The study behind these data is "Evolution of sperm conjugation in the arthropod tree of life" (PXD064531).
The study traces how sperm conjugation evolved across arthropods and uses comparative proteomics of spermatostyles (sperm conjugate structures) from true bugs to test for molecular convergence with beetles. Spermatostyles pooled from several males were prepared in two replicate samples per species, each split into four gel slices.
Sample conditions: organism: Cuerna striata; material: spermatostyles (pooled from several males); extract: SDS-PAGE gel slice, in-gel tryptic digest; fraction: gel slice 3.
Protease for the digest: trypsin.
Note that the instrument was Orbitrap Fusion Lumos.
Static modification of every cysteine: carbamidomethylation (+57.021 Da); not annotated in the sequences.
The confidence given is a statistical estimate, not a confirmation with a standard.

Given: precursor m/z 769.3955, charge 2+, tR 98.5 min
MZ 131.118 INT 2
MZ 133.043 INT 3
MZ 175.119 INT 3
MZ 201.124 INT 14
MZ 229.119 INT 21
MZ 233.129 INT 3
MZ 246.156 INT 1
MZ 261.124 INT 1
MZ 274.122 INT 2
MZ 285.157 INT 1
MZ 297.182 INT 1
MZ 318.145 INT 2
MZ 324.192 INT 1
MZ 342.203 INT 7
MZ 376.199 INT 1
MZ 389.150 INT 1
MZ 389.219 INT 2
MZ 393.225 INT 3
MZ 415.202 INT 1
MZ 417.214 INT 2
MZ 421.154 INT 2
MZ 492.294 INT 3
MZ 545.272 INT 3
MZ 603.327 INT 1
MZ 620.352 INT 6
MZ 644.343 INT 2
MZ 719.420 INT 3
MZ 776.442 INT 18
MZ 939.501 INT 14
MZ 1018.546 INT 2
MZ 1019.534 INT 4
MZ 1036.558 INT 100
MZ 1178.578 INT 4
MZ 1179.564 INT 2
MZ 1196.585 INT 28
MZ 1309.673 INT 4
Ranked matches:
* DLLCPYGVQVFAR (prob. 99%)
Mods: only the fixed ones
Formula: C70H108N18O19S
Matched intensity: 95%
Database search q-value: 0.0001
Order taken from the database: D1-L2
Interpreted peaks: y9+ = 1036.56; y10+ = 1196.59; b2+ = 229.12; y7+ = 776.44; y8+ = 939.50; a2+ = 201.12; b3+ = 342.20; y5+ = 620.35; y9-NH3+ = 1019.53; y11+ = 1309.67; imm C(cam) = 133.04; y6+ = 719.42; int. PYGVQ = 545.27; y3+ = 393.23; y4+ = 492.29; int. PY-CO = 233.13; y1+ = 175.12; int. PYGVQV = 644.34; int. CPY = 421.15; int. PYG = 318.15; int. PYGV = 417.21; y10-NH3+ = 1179.56; int. LC = 274.12; int. PY = 261.12; y3-NH3+ = 376.20; int. GVQ = 285.16; b3-H2O+ = 324.19; y2+ = 246.16; y5-NH3+ = 603.33